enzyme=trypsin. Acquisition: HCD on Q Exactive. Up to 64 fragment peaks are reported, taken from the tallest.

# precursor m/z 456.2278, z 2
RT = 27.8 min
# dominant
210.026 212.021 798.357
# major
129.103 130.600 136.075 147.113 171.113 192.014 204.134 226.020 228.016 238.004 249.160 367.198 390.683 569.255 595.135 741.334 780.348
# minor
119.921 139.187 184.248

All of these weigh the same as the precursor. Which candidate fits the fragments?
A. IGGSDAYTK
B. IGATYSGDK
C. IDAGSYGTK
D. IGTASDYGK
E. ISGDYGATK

The answer is IGTASDYGK, option D.

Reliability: very strong, 99%
Annotation:
* 129.103 = y1-H2O+
* 136.075 = imm Y
* 147.113 = y1+
* 171.113 = b2+
* 204.134 = y2+
* 367.198 = y3+
* 390.683 = y8-H2O++
* 569.255 = y5+
* 741.334 = y7+
* 780.348 = y8-H2O+
* 798.357 = y8+